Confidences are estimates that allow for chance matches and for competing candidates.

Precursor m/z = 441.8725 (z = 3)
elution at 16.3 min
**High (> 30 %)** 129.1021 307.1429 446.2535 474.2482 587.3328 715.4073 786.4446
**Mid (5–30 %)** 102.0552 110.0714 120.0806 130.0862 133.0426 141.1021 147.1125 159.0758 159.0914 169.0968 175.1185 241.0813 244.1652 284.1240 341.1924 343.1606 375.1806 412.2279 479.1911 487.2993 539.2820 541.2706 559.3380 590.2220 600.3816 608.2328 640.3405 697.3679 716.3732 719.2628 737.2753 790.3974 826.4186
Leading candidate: RMSVIEEGDC[+57.0215]K (confident, 99%)
Chemical formula: C52H90N16O20S2; Monoisotopic mass: 1322.5959 Da; Precursor error: -0.2 ppm; Share of listed intensity explained: 61%; Bonds covered: 7 of 10; Source protein: Glycogen phosphorylase, brain form (PYGB, P11216); Order not shown by the fragments: R1-S3, G8-D9
Peak annotations:
mz,ion
147.11,y1
307.14,y2
479.19,y4
608.23,y5
737.28,y6
375.18,b3
474.25,b4
587.33,b5
716.37,b6
129.10,y1-H2O
130.09,y1-NH3
590.22,y5-H2O
719.26,y6-H2O
446.25,a4
559.34,a5
102.06,imm E
133.04,imm C(cam)

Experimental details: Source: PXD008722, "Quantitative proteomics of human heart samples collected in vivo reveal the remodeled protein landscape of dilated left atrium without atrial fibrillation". The origin of the sample is Homo sapiens. Recorded for this sample: material: right atrium biopsy; clinical group: mitral valve regurgitation; fraction: 1. Proteolysis was carried out with trypsin. Instrument = Q Exactive; fragmentation = HCD.